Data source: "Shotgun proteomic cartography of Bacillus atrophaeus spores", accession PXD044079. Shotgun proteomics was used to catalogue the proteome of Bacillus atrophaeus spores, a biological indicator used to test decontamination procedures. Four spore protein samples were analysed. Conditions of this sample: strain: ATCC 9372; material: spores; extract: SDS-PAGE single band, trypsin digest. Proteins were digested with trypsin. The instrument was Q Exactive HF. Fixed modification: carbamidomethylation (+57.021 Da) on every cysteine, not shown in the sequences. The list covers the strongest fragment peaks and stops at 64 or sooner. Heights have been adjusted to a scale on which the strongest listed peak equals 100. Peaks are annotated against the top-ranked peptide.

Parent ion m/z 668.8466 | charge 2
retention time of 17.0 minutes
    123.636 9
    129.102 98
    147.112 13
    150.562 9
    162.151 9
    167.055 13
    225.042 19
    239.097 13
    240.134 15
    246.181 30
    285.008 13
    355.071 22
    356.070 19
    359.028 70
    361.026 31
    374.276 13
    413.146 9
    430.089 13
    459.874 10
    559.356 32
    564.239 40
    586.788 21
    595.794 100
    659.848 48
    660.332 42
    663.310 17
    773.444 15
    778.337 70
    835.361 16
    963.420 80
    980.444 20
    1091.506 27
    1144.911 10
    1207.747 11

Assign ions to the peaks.
595.794: b10^2; 129.102: y1-18; 963.420: b8; 778.337: b6; 659.848: p-18^2; 660.332: p-17^2; 564.239: b4; 559.356: y5; 246.181: y2; 1091.506: b9; 586.788: b10-18^2; 663.310: b5; 835.361: b7; 773.444: y7; 147.112: y1; 374.276: y3

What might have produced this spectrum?
RYEDVDGQKVK (99%)

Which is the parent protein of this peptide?
DNA-directed RNA polymerase subunit beta (rpoB, A0ABM5M3Q1), residues 694 to 704.